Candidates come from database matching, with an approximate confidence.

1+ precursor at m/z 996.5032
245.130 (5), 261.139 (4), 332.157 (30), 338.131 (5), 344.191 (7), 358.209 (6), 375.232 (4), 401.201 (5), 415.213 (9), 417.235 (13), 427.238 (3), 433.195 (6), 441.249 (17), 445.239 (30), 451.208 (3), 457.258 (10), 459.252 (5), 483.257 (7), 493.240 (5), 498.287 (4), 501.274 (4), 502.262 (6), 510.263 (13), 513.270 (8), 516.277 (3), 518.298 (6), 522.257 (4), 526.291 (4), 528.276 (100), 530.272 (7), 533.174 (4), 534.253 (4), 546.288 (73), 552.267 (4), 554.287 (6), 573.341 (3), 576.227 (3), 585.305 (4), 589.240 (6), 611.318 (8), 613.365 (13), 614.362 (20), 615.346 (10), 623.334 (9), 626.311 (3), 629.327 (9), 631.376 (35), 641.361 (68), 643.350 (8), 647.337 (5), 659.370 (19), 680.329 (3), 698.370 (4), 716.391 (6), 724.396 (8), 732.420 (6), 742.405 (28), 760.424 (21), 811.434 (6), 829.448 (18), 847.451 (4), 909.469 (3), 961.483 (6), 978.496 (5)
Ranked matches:
* SPFLTITSM, probability 99%
Modified residues: none | Molecular formula: C45H73N9O14S | Monoisotopic mass: 995.4998 Da | Backbone bonds with an ion: 7 of 8 | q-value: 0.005 | Protein: Dolichyl-diphosphooligosaccharide--protein glycosyltransferase subunit 1 (RPN1, P04843) | Location: 222-230 | Measured neutral mass: 995.496 Da
Fragment assignments:
- y3, 338.131
- y5, 552.267
- y8, 909.469
- b3, 332.157
- b4, 445.239
- b5, 546.288
- b6, 659.370
- b7, 760.424
- b8, 847.451
- y5-H2O, 534.253
- y6-H2O, 647.337
- b4-H2O, 427.238
- b5-H2O, 528.276
- b6-H2O, 641.361
- b7-H2O, 742.405
- b8-H2O, 829.448
- a5, 518.298
- a6, 631.376
- a7, 732.420
- prec-H2O, 978.496
- internal PF, 245.130
- internal PFL, 358.209
- internal PFLT, 459.252

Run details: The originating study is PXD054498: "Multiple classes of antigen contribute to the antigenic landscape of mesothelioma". The sample was taken from Homo sapiens. Conditions of this sample: material: pleural effusion cells; clinical group: epithelioid malignant pleural mesothelioma; extract: HLA class I peptides (W6/32 immunoprecipitation). Digestion: none; peptides measured without protease treatment. The peptides were measured on Bruker Daltonics timsTOF series.